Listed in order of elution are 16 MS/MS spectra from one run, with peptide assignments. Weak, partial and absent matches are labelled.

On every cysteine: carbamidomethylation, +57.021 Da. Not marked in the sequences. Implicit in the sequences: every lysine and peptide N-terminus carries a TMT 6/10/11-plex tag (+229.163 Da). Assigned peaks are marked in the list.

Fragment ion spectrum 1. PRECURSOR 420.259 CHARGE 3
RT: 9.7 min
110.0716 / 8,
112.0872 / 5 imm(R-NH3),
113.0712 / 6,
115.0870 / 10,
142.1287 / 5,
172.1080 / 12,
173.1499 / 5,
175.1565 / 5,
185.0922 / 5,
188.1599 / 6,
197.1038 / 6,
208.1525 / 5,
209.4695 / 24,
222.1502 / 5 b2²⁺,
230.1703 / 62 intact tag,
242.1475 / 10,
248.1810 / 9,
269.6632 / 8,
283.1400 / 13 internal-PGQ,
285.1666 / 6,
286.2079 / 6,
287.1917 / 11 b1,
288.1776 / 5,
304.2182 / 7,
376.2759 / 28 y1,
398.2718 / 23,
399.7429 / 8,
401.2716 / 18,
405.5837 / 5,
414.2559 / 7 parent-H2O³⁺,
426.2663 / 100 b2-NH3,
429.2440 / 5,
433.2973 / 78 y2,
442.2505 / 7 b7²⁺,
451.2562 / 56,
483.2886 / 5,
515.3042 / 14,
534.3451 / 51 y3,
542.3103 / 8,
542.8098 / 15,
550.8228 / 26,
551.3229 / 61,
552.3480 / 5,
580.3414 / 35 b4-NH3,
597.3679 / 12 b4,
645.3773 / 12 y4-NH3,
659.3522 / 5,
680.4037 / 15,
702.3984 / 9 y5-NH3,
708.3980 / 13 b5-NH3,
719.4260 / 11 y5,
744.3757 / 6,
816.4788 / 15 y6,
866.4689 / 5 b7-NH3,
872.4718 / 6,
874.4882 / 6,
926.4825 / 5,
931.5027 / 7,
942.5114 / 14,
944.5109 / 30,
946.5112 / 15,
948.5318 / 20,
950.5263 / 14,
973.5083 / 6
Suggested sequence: GRPGQTGK
Confidence: very strong, 99%
PTMs: only the fixed ones
Cleavages seen: 7 of 7
Precursor neutral mass: 1257.755 Da

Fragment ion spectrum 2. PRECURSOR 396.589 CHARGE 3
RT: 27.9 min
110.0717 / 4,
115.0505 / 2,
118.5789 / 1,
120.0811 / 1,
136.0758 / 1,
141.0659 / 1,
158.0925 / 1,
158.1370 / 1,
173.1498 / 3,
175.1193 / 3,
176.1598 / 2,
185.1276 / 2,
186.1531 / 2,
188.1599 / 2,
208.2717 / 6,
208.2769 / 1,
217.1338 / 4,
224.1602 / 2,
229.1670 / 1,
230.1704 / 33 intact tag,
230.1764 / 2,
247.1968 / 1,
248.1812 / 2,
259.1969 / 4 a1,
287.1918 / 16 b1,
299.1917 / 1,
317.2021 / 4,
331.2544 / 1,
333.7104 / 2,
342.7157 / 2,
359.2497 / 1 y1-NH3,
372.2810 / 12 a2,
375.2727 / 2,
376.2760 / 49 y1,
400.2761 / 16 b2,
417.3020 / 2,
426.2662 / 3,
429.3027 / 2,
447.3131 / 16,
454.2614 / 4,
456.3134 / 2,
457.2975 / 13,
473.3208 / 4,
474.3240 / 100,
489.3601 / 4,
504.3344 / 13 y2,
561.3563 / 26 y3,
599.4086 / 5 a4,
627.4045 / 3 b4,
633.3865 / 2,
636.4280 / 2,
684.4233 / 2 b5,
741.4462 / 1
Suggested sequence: GILNGQK
Confidence: strong, 90%
PTMs: only the fixed ones
Cleavages seen: 5 of 6
Precursor neutral mass: 1186.745 Da

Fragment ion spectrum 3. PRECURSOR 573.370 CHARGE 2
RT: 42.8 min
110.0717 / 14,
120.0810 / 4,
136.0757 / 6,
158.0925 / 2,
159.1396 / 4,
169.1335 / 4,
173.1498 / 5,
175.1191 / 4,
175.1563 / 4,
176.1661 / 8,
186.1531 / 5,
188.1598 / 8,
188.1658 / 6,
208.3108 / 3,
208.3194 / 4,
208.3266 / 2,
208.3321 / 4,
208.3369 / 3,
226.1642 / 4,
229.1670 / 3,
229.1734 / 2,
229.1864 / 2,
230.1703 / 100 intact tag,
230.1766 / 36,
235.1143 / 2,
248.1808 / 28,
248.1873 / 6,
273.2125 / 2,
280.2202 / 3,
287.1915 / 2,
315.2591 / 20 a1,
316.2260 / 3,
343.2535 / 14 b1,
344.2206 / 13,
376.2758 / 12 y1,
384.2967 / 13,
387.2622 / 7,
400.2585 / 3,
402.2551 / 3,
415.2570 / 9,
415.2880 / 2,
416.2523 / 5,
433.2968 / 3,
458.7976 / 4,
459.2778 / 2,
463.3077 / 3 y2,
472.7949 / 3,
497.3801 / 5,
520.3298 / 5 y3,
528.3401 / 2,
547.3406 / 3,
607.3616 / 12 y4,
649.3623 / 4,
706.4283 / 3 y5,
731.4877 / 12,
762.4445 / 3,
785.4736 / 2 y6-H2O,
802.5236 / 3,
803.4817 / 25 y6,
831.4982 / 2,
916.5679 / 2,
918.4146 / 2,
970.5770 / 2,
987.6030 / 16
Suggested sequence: IPVSGSK
Confidence: very strong, 99%
PTMs: only the fixed ones
Cleavages seen: 6 of 6
Precursor neutral mass: 1144.725 Da

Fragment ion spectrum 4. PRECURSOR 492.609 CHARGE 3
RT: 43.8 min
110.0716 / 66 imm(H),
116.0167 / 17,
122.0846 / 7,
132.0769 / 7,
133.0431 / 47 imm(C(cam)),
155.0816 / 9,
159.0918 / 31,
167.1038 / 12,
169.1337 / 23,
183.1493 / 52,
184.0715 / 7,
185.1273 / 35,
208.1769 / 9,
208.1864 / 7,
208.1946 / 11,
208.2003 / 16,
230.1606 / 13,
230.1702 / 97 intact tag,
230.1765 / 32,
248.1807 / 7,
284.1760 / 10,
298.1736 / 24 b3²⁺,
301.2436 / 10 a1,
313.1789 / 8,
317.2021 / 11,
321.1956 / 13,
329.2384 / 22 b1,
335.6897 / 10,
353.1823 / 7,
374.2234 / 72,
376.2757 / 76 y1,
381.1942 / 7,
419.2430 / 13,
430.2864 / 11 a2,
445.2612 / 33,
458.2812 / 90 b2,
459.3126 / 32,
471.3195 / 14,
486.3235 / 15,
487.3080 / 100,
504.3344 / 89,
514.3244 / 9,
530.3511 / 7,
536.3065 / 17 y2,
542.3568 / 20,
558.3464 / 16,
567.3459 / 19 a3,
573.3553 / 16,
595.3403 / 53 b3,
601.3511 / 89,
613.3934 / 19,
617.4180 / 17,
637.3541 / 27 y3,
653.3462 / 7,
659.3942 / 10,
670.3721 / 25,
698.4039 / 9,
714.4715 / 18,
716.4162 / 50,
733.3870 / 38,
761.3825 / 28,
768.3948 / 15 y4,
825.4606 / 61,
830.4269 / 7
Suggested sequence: VEHLMTCK
Confidence: very strong, 99%
PTMs: only the fixed ones
Cleavages seen: 7 of 7
Precursor neutral mass: 1474.805 Da
Further peaks fit a co-eluting peptide: SGINCPIQK [z=3] - 374.22 = b2, 487.31 = b3, 504.33 = y2, 601.35 = b4, 617.42 = y3, 714.47 = y4, 761.38 = b5

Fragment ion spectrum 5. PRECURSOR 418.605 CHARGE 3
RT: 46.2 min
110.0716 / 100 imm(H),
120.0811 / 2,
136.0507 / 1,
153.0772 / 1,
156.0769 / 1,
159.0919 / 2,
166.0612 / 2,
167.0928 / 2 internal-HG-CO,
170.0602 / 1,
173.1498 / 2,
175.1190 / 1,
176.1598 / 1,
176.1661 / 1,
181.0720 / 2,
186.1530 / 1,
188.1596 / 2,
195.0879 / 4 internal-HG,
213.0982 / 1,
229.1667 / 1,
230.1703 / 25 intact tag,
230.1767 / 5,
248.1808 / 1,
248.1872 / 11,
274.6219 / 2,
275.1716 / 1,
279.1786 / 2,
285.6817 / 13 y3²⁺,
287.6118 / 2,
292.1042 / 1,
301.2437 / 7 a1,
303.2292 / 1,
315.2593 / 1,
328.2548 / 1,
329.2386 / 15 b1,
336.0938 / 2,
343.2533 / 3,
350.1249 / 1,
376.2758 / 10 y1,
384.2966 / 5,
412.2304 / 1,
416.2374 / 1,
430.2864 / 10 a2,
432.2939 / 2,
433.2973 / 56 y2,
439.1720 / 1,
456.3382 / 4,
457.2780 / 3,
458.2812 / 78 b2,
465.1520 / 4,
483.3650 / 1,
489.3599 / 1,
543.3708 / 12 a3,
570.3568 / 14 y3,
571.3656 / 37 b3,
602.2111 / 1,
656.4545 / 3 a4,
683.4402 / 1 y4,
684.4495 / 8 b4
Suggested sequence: VELIHGK
Confidence: very strong, 99%
PTMs: only the fixed ones
Cleavages seen: 6 of 6
Precursor neutral mass: 1252.793 Da

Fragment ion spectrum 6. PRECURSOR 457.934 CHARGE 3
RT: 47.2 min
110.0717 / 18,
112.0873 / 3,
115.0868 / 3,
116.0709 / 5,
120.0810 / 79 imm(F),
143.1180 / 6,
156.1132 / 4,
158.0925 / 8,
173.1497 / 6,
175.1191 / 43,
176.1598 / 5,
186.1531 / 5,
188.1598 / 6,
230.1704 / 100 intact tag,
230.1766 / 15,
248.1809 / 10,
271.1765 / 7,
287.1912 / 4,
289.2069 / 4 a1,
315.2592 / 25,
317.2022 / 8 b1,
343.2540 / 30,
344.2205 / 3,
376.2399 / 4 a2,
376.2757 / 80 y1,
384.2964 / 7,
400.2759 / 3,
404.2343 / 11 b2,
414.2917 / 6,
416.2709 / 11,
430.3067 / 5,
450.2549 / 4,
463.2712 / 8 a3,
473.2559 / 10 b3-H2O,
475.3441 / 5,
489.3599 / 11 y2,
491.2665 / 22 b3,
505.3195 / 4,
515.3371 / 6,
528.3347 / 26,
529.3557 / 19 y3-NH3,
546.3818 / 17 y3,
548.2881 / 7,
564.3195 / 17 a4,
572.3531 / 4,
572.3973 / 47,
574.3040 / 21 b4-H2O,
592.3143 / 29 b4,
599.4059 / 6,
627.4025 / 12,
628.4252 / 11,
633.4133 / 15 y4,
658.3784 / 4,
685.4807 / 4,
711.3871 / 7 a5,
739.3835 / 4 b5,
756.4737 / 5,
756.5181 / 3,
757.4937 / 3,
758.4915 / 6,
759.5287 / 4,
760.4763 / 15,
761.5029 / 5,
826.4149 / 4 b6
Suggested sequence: SSSTFSGIK
Confidence: very strong, 99%
PTMs: only the fixed ones
Cleavages seen: 8 of 8
Precursor neutral mass: 1370.780 Da

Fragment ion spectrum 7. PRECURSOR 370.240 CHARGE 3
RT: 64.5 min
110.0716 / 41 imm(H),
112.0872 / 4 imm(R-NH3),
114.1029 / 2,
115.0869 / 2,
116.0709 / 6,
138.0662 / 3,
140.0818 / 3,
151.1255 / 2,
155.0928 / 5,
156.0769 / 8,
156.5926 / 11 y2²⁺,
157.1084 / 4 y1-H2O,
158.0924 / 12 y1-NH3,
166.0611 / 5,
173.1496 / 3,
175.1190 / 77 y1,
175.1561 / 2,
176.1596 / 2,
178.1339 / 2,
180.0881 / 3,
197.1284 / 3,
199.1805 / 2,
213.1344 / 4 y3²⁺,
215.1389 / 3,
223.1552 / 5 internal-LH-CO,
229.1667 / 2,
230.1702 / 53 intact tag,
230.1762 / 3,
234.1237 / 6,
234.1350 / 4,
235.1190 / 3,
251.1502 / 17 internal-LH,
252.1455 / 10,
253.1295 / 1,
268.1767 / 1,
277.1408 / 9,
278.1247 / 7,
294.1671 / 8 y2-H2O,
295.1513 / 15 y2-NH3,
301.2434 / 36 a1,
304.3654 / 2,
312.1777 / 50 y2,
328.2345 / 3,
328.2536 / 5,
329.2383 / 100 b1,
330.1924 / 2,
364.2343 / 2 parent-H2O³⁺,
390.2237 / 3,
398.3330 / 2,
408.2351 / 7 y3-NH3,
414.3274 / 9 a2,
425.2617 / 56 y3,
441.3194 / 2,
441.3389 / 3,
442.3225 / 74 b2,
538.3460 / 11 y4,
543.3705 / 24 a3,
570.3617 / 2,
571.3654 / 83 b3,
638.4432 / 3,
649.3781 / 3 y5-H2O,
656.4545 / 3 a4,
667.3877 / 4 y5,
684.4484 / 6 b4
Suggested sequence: VLEILHR
Confidence: weak, 50%
Runners-up: VLEIIHR (weak, 50%)
Precursor neutral mass: 1107.698 Da

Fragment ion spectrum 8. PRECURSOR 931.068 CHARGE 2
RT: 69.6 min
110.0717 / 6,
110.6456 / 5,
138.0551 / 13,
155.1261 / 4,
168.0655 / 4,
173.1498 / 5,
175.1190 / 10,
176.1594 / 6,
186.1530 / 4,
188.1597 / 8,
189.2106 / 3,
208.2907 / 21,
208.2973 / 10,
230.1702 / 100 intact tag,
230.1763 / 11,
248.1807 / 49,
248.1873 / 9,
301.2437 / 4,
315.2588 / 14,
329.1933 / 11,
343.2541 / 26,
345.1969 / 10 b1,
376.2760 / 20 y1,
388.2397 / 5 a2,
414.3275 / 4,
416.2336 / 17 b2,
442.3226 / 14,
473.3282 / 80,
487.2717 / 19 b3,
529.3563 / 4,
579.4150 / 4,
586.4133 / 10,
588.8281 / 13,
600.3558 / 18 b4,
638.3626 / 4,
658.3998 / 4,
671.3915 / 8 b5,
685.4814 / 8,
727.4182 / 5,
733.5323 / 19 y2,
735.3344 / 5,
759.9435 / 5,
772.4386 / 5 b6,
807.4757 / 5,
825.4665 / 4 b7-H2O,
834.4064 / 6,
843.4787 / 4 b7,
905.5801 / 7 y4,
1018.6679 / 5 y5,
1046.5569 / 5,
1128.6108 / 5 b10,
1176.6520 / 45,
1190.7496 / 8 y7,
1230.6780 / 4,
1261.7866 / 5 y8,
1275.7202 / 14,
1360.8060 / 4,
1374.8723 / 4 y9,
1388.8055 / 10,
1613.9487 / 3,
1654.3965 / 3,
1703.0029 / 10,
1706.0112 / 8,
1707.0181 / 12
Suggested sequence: DAALATALGDKK
Confidence: strong, 90%
PTMs: only the fixed ones
Cleavages seen: 10 of 11
Precursor neutral mass: 1860.121 Da

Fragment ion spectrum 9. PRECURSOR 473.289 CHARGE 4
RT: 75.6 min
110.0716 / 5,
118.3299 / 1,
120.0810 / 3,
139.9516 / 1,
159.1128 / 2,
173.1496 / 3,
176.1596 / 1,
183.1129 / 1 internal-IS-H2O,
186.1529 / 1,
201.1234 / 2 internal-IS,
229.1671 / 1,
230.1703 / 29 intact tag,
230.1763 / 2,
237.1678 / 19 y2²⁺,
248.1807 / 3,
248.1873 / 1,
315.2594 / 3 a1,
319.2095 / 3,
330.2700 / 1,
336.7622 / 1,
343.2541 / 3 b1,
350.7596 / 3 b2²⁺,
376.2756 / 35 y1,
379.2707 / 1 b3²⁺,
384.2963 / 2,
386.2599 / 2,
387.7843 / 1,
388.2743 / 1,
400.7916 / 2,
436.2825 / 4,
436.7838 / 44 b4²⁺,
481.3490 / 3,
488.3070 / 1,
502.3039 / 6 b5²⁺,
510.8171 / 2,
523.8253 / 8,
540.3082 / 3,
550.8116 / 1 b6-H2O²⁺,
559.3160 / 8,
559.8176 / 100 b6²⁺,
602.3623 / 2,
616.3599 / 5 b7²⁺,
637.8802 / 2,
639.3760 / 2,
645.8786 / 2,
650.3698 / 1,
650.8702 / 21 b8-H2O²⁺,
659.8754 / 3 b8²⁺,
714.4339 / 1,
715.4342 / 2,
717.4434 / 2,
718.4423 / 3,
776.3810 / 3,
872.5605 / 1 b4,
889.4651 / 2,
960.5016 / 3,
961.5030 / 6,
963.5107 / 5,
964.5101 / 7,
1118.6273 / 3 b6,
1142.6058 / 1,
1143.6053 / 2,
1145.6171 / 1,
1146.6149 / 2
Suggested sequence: IKGDMDISVPK
Confidence: very strong, 99%
PTMs: only the fixed ones
Cleavages seen: 10 of 10
Precursor neutral mass: 1889.127 Da

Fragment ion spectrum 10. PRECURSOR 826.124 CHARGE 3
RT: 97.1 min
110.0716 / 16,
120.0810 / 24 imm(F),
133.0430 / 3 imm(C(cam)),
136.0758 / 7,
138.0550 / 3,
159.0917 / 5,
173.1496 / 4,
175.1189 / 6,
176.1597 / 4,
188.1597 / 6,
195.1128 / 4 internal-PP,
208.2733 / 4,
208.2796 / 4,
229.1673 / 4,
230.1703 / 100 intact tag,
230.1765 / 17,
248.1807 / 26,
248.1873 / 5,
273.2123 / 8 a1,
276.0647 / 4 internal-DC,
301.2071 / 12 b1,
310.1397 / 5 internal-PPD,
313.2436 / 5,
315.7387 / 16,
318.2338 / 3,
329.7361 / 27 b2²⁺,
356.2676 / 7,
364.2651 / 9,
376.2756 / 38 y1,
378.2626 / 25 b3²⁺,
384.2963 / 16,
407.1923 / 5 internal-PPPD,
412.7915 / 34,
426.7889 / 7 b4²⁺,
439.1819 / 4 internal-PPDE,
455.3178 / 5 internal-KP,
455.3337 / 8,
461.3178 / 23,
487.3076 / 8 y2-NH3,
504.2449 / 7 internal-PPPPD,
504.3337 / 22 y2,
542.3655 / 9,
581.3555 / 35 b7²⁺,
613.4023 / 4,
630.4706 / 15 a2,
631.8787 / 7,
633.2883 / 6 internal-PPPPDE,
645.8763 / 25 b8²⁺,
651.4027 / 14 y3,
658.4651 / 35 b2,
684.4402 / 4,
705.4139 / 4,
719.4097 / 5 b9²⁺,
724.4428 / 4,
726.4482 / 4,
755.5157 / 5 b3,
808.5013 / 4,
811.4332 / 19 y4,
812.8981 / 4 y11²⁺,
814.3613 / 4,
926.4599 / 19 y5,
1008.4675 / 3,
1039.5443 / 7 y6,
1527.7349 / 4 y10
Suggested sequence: AKPPPPDEFLDCFQK
Confidence: very strong, 99%
PTMs: only the fixed ones
Cleavages seen: 13 of 14
Precursor neutral mass: 2475.350 Da

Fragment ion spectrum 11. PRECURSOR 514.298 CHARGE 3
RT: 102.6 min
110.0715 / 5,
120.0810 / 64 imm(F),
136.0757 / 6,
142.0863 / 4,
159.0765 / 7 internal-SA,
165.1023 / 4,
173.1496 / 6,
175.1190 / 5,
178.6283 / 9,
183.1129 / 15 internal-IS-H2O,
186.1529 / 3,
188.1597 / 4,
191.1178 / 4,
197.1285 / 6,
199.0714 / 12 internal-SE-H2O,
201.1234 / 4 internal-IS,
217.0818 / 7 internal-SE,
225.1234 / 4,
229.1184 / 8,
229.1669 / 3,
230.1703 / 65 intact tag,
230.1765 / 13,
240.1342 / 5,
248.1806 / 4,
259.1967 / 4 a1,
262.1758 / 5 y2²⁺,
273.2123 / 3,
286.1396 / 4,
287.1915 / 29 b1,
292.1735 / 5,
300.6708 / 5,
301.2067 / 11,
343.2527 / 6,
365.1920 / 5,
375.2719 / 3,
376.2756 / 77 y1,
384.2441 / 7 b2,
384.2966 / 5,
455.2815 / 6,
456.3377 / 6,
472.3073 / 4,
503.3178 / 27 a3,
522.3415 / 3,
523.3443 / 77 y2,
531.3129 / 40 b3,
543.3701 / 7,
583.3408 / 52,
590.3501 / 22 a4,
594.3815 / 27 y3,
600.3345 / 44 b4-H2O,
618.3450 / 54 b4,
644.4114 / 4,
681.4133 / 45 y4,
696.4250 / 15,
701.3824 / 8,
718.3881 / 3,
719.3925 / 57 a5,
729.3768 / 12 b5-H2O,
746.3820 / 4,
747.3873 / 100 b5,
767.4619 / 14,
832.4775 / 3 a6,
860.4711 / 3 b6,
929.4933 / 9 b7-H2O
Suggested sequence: GPFSEISAFK
Confidence: very strong, 99%
PTMs: only the fixed ones
Cleavages seen: 9 of 9
Precursor neutral mass: 1539.872 Da

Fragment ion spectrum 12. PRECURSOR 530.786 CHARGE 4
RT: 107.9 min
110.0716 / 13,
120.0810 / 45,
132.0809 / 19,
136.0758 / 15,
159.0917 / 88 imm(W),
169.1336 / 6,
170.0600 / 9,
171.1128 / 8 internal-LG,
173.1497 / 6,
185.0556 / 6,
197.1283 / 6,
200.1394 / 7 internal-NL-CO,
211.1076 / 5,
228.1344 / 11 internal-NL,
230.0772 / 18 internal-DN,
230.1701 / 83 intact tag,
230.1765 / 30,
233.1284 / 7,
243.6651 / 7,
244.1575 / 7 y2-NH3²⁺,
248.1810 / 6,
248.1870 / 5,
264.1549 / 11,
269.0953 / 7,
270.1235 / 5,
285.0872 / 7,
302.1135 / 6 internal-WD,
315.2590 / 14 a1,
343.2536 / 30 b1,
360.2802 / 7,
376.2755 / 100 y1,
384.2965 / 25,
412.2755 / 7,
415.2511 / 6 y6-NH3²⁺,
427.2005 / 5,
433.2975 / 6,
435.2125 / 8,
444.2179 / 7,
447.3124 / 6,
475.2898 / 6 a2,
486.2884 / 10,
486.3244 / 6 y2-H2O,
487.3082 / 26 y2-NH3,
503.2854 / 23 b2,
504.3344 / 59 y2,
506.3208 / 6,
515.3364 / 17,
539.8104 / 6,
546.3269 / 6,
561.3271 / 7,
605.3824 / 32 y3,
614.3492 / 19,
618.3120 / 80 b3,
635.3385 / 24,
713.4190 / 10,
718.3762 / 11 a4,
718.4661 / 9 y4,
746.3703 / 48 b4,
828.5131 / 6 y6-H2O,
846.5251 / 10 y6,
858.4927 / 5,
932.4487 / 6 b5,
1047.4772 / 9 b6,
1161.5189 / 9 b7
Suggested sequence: ICDQWDNLGALTQK
Confidence: very strong, 99%
PTMs: only the fixed ones
Cleavages seen: 12 of 13
Precursor neutral mass: 2119.115 Da

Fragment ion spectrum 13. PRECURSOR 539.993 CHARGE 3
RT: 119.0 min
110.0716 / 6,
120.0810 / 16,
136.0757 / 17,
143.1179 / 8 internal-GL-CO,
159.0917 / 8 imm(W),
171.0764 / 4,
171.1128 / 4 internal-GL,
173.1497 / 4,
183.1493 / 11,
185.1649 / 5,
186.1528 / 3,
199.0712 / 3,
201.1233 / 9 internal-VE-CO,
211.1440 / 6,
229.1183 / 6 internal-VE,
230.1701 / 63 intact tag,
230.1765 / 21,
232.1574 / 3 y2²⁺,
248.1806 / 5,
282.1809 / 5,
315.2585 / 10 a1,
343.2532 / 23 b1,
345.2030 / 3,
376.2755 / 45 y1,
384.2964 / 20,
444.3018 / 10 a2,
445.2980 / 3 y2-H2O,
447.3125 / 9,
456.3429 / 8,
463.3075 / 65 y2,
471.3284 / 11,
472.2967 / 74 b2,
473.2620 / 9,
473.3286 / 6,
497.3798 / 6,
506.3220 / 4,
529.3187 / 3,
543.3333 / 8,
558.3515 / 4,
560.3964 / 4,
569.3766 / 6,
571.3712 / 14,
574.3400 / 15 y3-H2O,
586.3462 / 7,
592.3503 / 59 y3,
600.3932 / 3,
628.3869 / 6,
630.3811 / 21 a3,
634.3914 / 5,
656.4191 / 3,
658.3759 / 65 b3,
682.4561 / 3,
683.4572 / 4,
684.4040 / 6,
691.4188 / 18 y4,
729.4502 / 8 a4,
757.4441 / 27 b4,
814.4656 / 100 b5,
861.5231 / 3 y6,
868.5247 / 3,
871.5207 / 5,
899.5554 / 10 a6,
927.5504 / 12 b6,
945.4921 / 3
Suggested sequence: LEWVGLVESK
Confidence: very strong, 99%
PTMs: only the fixed ones
Cleavages seen: 9 of 9
Precursor neutral mass: 1616.957 Da

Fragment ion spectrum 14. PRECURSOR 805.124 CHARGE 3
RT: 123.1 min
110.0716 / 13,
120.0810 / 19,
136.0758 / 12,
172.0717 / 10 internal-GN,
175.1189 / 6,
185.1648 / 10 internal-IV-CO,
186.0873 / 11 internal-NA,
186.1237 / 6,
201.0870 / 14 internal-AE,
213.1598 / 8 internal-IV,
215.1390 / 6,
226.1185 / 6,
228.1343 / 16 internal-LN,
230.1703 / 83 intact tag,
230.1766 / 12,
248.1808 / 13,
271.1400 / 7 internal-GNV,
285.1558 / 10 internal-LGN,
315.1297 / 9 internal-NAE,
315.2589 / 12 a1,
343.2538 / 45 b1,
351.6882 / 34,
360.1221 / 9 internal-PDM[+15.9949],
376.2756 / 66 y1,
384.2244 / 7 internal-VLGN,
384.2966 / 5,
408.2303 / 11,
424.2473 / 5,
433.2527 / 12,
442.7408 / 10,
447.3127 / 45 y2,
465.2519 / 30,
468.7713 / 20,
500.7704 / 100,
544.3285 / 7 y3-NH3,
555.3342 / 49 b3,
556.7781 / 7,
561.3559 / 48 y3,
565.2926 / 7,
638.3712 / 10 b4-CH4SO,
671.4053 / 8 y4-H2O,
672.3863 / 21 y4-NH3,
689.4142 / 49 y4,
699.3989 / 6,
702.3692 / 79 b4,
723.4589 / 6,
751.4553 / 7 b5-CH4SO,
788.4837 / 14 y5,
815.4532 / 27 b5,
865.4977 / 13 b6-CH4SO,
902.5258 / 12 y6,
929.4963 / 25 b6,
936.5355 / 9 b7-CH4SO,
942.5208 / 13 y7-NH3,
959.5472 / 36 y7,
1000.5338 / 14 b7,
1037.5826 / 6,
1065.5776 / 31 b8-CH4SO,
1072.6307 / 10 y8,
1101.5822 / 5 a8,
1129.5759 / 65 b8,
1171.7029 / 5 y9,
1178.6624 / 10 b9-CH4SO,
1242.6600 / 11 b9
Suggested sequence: LPDM[+15.9949]LNAEIVLGNVQNAK
Confidence: very strong, 99%
PTMs: oxidation on M4
Cleavages seen: 16 of 17
Precursor neutral mass: 2412.350 Da

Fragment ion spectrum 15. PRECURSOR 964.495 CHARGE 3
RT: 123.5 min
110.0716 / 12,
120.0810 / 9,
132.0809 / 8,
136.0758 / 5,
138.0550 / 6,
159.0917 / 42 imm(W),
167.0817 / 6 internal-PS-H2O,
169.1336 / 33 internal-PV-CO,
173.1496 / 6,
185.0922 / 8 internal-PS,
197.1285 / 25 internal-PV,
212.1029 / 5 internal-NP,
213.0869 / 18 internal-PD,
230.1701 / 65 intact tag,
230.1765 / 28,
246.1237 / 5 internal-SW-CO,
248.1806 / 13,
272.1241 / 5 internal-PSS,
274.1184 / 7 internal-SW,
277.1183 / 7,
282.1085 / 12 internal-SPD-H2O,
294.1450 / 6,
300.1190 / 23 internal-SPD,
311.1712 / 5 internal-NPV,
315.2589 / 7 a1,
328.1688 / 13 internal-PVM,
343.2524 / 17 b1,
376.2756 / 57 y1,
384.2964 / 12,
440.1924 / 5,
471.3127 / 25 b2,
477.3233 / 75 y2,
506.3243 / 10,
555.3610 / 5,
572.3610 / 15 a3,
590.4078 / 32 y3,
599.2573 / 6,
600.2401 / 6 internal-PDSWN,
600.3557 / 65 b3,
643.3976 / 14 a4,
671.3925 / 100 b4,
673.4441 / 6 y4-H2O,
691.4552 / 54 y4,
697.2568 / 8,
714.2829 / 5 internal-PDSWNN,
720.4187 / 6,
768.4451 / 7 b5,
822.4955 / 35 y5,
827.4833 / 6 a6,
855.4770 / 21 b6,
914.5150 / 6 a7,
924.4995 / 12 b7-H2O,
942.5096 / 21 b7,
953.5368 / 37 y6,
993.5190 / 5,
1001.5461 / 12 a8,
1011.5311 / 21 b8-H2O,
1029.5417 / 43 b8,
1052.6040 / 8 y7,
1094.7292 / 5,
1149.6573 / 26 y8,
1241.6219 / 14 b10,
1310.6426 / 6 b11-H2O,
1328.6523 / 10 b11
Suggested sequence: LQEAPSSSPDSWNNPVMMTLTK
Confidence: very strong, 99%
PTMs: only the fixed ones
Cleavages seen: 18 of 21
Precursor neutral mass: 2890.463 Da

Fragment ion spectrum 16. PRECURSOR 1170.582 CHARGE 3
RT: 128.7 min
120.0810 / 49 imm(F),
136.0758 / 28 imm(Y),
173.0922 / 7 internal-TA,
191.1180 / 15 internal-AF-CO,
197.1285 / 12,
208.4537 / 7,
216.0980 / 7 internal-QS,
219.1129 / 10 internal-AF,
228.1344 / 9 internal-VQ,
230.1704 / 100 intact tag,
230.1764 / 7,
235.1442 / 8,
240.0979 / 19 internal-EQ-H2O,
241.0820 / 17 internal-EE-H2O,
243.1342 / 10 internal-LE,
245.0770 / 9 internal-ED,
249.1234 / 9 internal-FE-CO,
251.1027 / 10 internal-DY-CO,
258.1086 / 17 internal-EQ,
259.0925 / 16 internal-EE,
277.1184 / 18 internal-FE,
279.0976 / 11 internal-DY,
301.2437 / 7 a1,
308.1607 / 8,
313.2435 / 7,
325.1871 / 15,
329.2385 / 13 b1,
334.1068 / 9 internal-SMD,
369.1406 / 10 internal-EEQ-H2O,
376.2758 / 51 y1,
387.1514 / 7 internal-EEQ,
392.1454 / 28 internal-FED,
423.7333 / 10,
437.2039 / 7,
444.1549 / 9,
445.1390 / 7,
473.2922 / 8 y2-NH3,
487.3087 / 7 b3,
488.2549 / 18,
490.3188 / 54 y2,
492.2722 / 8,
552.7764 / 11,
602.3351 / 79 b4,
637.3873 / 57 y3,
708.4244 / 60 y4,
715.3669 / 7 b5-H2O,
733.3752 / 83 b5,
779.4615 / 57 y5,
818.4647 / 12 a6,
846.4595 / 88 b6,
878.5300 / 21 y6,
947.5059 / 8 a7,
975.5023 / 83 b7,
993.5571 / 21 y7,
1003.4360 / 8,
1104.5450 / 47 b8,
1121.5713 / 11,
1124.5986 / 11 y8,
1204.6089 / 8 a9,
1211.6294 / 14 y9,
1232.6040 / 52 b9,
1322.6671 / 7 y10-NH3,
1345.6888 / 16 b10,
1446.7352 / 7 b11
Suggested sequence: VGTDMLEEQITAFEDYVQSMDVAAFNK
Confidence: very strong, 99%
PTMs: only the fixed ones
Cleavages seen: 19 of 26
Precursor neutral mass: 3508.724 Da

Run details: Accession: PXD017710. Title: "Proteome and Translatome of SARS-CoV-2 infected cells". Species of origin: Homo sapiens. Recorded for this sample: run type: fraction series; material: cells; fraction: 6. The protease used was trypsin. Precursors were fragmented using HCD; instrument: Q Exactive HF.